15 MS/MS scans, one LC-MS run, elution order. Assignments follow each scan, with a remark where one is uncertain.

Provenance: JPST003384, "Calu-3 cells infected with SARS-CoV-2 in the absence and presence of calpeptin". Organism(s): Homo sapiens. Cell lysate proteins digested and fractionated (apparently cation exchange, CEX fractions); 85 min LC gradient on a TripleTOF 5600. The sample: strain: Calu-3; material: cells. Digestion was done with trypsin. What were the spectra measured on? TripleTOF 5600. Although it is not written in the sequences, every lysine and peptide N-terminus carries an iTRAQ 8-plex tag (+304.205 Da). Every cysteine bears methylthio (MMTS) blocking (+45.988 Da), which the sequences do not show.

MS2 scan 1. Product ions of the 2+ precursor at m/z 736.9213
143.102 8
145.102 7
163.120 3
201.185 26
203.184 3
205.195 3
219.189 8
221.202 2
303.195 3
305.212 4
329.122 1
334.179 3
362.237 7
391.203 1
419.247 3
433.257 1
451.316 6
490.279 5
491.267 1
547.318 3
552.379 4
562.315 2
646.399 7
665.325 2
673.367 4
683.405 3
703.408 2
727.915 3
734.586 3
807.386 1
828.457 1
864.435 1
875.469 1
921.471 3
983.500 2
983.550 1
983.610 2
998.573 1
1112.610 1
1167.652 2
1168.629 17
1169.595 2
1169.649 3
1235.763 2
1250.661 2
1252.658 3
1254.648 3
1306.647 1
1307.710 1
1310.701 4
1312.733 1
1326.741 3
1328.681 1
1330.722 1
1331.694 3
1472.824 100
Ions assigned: 451.316 = y1, 683.405 = y3, 983.550 = y7, 362.237 = b1, 419.247 = b2, 547.318 = b4, 703.408 = b6, 921.471 = b8, 727.915 = prec-H2O++, 1472.824 = prec, 305.212 = whole tag
ID: GGAGVGSMTK
Estimated probability: 90%
Formula: C48[13C]14H109N17[15N]2O19S
Calculated mass: 1471.8278 Da
Precursor mass error: +0.2 ppm
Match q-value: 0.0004

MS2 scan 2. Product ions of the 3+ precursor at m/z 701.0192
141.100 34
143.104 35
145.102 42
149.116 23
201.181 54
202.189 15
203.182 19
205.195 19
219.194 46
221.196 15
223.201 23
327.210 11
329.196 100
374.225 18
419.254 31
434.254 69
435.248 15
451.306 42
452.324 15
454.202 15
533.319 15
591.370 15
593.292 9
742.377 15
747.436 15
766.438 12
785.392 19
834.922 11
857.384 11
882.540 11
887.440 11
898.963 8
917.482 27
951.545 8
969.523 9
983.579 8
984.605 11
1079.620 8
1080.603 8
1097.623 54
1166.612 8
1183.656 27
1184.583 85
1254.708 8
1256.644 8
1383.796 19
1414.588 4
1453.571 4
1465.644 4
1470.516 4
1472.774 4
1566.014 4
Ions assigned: 329.196 = y3, 1184.583 = y11, 434.254 = b1, 533.319 = b2, 917.482 = b6
ID: EVPTADPTGVDRDDGPR
Estimated probability: 85%
Not ruled out: other 15%
Formula: C80[13C]7H141N26[15N]O33
Calculated mass: 2100.0390 Da
Precursor mass error: -1.5 ppm
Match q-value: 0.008

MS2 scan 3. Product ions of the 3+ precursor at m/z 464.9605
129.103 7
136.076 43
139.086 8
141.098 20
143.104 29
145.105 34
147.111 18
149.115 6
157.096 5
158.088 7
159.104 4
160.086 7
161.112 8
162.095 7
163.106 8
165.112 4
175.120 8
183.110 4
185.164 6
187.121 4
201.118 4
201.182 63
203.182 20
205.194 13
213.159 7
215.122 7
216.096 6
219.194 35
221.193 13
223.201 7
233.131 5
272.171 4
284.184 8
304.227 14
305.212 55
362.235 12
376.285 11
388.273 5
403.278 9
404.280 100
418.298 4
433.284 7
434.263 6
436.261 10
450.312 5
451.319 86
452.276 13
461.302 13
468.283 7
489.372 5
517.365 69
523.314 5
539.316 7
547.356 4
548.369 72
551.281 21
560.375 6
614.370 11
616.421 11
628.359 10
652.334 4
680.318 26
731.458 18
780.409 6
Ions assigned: 451.319 = y1, 548.369 = y2, 404.280 = b1, 517.365 = b2, 731.458 = b4, 376.285 = a1, 489.372 = a2, 305.212 = whole tag
ID: VLVDNPK
Estimated probability: 99%
Formula: C49[13C]14H109N15[15N]2O17
Calculated mass: 1391.8598 Da
Precursor mass error: -0.1 ppm
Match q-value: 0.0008

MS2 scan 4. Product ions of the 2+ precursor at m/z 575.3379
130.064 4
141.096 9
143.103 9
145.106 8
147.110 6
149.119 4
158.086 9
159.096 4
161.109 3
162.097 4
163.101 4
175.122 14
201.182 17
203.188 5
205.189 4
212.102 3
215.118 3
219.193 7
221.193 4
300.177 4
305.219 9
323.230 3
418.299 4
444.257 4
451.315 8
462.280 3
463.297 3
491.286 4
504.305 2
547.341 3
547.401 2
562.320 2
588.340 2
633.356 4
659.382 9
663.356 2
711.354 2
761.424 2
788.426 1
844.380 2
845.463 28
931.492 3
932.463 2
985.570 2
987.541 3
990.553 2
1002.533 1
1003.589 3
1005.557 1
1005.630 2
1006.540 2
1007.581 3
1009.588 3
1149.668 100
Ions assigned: 175.122 = y1, 588.340 = y5, 659.382 = y6, 491.286 = b1, 562.320 = b2, 633.356 = b3, 761.424 = b4, 463.297 = a1
ID: WAAQTIR
Estimated probability: 90%
Formula: C45[13C]7H84N15[15N]O13
Calculated mass: 1148.6609 Da
Precursor mass error: +0.3 ppm
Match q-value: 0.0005

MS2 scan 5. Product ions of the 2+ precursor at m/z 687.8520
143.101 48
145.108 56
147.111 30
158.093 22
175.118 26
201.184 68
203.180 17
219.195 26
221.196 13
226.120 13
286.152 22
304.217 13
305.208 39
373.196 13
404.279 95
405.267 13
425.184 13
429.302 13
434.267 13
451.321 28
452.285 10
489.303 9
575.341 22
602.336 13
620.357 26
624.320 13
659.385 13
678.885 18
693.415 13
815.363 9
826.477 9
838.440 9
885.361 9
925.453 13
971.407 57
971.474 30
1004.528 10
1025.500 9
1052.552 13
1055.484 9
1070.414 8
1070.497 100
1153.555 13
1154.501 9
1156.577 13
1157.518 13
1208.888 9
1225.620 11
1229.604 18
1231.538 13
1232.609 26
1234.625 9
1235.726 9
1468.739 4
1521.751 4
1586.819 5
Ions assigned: 175.118 = y1, 624.320 = y5, 971.407 = y8, 404.279 = b1, 620.357 = b3, 838.440 = b5, 925.453 = b6, 158.093 = y1-NH3, 286.152 = y2-NH3, 602.336 = b3-H2O
ID: VSEMSSFQR
Estimated probability: 99%
Formula: C51[13C]7H95N16[15N]O19S
Calculated mass: 1373.6916 Da
Precursor mass error: -1.6 ppm
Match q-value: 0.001

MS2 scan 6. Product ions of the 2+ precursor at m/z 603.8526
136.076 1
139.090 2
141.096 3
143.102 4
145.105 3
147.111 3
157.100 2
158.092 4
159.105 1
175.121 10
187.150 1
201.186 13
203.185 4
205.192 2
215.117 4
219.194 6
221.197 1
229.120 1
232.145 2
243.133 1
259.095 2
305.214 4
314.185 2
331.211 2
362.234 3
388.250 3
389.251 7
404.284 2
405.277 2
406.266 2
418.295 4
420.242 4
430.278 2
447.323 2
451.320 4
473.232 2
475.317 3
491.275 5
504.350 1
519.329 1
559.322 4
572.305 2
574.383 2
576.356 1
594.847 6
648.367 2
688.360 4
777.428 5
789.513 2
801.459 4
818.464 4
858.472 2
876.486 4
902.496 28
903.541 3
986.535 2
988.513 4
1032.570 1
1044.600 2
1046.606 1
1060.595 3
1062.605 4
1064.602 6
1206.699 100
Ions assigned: 175.121 = y1, 232.145 = y2, 331.211 = y3, 430.278 = y4, 559.322 = y5, 688.360 = y6, 801.459 = y7, 406.266 = b1, 777.428 = b4, 876.486 = b5, 1032.570 = b7, 158.092 = y1-NH3, 215.117 = y2-NH3, 314.185 = y3-NH3, 858.472 = b5-H2O, 594.847 = prec-H2O++, 1206.699 = prec, 305.214 = whole tag
ID: TIEEVVGR
Estimated probability: 99%
Formula: C45[13C]7H91N14[15N]O17
Calculated mass: 1205.6923 Da
Precursor mass error: -1.3 ppm
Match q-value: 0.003

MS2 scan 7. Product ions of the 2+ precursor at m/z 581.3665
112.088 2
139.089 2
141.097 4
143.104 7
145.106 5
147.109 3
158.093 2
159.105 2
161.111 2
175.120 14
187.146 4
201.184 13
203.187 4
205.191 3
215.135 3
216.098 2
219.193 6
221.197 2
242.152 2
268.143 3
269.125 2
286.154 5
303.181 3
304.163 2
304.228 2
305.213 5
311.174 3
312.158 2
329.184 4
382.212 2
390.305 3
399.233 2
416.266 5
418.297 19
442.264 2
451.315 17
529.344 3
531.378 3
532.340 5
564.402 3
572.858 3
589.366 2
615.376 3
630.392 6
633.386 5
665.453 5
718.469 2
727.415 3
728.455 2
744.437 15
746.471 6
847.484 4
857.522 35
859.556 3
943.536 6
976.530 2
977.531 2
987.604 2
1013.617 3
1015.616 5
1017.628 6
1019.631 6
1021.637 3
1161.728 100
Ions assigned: 175.120 = y1, 303.181 = y2, 416.266 = y3, 529.344 = y4, 630.392 = y5, 744.437 = y6, 418.297 = b1, 532.340 = b2, 633.386 = b3, 746.471 = b4, 859.556 = b5, 987.604 = b6, 158.093 = y1-NH3, 286.154 = y2-NH3, 399.233 = y3-NH3, 727.415 = y6-NH3, 615.376 = b3-H2O, 728.455 = b4-H2O, 390.305 = a1, 572.858 = prec-NH3++, 1161.728 = prec, 329.184 = int. NTL, 442.264 = int. NTLL, 112.088 = imm R-NH3, 305.213 = whole tag
ID: LNTLLQR
Estimated probability: 98%
Formula: C44[13C]7H92N15[15N]O14
Calculated mass: 1160.7184 Da
Precursor mass error: +0.0 ppm
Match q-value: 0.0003

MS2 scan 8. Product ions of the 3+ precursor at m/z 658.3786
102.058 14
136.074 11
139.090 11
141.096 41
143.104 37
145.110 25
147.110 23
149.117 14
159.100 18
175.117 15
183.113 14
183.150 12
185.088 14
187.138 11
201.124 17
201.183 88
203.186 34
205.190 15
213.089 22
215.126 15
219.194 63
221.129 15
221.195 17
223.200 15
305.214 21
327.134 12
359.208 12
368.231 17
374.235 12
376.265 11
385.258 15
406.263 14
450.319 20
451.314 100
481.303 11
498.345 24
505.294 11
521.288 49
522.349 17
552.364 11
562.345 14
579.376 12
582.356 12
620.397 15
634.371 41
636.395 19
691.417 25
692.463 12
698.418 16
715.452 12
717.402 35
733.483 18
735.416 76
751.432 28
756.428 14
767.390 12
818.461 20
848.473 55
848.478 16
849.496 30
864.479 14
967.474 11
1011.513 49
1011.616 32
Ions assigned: 451.314 = y1, 582.356 = y2, 849.496 = b6, 305.214 = whole tag
ID: SSTVGLVTLNDMK
Estimated probability: 60%
Not ruled out: other 40%

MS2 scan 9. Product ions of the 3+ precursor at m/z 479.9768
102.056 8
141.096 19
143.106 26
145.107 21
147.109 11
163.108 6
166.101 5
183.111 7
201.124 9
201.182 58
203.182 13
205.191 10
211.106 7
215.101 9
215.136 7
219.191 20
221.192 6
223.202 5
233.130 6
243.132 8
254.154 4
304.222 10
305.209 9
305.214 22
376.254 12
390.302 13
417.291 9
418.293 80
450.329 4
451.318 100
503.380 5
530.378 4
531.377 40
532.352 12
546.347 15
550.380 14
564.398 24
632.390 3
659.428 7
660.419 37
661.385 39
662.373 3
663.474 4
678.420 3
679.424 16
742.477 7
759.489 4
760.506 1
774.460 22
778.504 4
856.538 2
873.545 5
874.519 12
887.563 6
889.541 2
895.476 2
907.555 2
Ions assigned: 451.318 = y1, 564.398 = y2, 679.424 = y3, 778.504 = y4, 907.555 = y5, 418.293 = b1, 531.377 = b2, 660.419 = b3, 759.489 = b4, 874.519 = b5, 889.541 = y5-H2O, 390.302 = a1, 503.380 = a2, 215.101 = int. VD, 215.136 = int. LE-CO, 243.132 = int. LE, 102.056 = imm E, 305.209 = whole tag
ID: ILEVDLK
Estimated probability: 50%
Not ruled out: LLEVDLK 50%
The I/L forms fit the peaks equally well.

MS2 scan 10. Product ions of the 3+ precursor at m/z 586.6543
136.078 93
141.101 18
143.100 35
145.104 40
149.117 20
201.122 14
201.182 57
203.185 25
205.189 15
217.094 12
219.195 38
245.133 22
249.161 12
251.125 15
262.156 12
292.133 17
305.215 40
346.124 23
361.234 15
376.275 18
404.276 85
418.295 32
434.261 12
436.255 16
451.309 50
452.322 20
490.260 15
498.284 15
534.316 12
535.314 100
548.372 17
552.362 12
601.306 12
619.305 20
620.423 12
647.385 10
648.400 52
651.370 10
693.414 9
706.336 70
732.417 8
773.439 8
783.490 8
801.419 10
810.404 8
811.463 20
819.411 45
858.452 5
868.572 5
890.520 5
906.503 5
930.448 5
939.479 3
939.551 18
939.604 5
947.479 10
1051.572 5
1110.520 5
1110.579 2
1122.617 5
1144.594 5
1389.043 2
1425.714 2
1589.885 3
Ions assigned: 490.260 = y4, 619.305 = y5, 706.336 = y6, 819.411 = y7, 947.479 = y8, 1110.520 = y9, 404.276 = b1, 535.314 = b2, 648.400 = b3, 811.463 = b4, 801.419 = y7-H2O, 930.448 = y8-NH3, 1122.617 = b7-NH3, 620.423 = a3, 201.122 = int. IS, 346.124 = int. SEE, 136.078 = imm Y
ID: VMLYQISEEVSR
Estimated probability: 99%
Formula: C70[13C]7H128N19[15N]O24S
Calculated mass: 1756.9336 Da
Precursor mass error: +4.2 ppm
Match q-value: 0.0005

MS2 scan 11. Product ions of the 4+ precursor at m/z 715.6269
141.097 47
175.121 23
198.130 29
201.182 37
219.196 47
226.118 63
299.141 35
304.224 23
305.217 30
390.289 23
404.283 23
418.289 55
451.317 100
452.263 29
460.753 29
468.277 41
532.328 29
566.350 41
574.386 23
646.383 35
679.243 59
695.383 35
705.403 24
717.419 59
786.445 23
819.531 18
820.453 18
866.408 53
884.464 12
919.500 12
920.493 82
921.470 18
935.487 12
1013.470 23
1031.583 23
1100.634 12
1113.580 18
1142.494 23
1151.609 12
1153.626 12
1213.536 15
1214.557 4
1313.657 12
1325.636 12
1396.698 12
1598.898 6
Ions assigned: 451.317 = y1, 566.350 = y2, 695.383 = y3, 920.493 = y5, 460.753 = y5++, 418.289 = b1, 646.383 = b3, 717.419 = b4, 866.408 = b5, 1013.470 = b6
ID: INNACFEAVVVTNTIPQEDK
Estimated probability: 90%
Formula: C110[13C]14H203N31[15N]2O39S2
Calculated mass: 2858.4768 Da
Precursor mass error: +0.6 ppm
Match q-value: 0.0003

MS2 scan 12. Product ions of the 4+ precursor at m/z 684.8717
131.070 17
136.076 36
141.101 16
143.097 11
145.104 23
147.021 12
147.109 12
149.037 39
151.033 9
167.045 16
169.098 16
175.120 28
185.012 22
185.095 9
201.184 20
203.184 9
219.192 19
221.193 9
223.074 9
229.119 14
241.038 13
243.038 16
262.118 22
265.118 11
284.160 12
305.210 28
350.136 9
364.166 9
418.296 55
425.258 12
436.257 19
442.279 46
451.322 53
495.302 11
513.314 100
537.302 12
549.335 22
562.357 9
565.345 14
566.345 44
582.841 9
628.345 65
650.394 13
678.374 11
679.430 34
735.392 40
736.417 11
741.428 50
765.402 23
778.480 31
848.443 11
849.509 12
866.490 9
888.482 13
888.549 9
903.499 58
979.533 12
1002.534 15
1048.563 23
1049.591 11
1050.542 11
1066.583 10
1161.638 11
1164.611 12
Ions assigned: 451.322 = y1, 566.345 = y2, 679.430 = y3, 582.841 = y8++, 436.257 = b1, 537.302 = b2, 650.394 = b3, 765.402 = b4, 979.533 = b6, 1066.583 = b7, 1049.591 = y7-H2O, 848.443 = b5-H2O, 1048.563 = b7-H2O, 1161.638 = b8-H2O, 136.076 = imm Y
ID: MTLDTLSIYETPSMGLLDK
Estimated probability: 99%
Formula: C107[13C]14H202N26[15N]2O38S2
Calculated mass: 2735.4587 Da
Precursor mass error: -0.4 ppm
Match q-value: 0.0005

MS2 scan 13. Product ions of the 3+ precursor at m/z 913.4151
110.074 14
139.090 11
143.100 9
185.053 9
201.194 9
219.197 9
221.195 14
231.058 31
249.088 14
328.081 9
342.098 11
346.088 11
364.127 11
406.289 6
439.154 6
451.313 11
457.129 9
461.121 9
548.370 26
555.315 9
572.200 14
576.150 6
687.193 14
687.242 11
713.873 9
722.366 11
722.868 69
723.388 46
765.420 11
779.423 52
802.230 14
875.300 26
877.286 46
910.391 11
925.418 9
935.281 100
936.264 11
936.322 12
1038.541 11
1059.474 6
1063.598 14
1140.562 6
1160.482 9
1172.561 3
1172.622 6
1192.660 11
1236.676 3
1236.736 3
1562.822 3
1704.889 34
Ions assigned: 935.281 = y8, 1160.482 = y20++, 1063.598 = b7, 1192.660 = b8, 722.868 = b10++, 779.423 = b11++, 1704.889 = b12, 231.058 = y2-H2O, 346.088 = y3-H2O, 461.121 = y4-H2O, 576.150 = y5-H2O, 713.873 = b10-H2O++, 110.074 = imm H
ID: NFAALLEEHDIFVPEDDDDDD
Estimated probability: 90%
Formula: C112[13C]7H172N27[15N]O46
Calculated mass: 2737.2186 Da
Precursor mass error: +1.8 ppm
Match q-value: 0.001

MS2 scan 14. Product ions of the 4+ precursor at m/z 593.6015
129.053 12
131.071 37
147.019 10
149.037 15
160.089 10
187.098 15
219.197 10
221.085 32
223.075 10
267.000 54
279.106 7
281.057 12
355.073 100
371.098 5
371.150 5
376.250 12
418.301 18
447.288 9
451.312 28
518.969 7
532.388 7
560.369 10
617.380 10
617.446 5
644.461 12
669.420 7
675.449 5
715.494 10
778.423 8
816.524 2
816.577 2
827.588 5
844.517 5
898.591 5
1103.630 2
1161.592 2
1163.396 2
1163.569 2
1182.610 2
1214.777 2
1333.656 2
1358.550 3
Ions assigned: 451.312 = y1, 669.420 = y3, 376.250 = b1, 447.288 = b2, 560.369 = b3, 617.380 = b4
ID: AALGPLVTGLYDVQAFK
Estimated probability: 90%
Formula: C97[13C]14H179N25[15N]2O29
Calculated mass: 2370.3772 Da
Precursor mass error: -0.1 ppm
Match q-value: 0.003

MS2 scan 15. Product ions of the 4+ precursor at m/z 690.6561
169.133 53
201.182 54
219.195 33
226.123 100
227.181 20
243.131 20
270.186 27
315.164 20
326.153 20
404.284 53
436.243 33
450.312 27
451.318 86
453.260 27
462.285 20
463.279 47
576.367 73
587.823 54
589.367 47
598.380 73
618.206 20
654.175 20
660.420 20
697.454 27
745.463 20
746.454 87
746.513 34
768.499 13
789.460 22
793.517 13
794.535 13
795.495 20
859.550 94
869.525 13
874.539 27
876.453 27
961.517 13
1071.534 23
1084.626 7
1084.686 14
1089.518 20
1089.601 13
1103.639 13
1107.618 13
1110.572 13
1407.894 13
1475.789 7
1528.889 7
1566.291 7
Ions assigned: 451.318 = y1, 598.380 = y2, 697.454 = y3, 463.279 = b2, 576.367 = b3, 859.550 = b6, 1084.686 = b8, 1407.894 = b11
ID: SAILGLPQPLLELNDSPVFK
Estimated probability: 90%
Formula: C114[13C]14H211N29[15N]2O35
Calculated mass: 2758.6094 Da
Precursor mass error: -5.1 ppm
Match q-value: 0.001